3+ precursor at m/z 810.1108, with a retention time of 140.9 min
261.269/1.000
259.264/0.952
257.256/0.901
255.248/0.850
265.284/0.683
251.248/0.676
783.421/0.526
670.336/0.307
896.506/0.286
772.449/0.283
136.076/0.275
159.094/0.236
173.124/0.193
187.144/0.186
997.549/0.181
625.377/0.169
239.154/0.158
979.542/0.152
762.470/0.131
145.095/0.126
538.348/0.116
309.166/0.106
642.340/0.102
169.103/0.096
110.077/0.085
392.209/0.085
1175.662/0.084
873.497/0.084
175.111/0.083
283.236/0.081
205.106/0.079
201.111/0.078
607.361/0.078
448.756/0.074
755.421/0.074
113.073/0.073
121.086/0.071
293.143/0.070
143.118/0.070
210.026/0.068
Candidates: {"[+304.2071]-DSYLLTITATDGTFSSK[+304.2071]": 0.99}
Modified residues: a TMTpro tag on the N-terminus and a TMTpro tag on K17 | Molecular formula: C96[13C]14H176N20[15N]4O36 | Error: +3.1 ppm | Explained intensity: 26% | Cleavages seen: 8 of 16 | Neutral mass: 2427.311 Da
Ion assignments: 136.076 imm Y | 538.348 y2 | 625.377 y3 | 642.340 a3 | 670.336 b3 | 755.421 y4-17 | 772.449 y4 | 783.421 b4 | 873.497 y5 | 896.506 b5 | 979.542 b6-18 | 997.549 b6

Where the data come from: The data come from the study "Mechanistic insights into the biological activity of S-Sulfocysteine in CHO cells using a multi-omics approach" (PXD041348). Biological source: Cricetulus griseus. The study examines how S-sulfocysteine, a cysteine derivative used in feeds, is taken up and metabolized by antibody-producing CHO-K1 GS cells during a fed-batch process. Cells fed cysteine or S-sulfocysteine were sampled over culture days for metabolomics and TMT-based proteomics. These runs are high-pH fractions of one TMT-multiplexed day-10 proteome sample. Sample details: run type: fraction series; strain: CHO-K1 GS; material: cells; extract: tryptic peptides, high pH reversed-phase fraction; fraction: fraction 3. Digestion: trypsin. The instrument used was timsTOF Pro.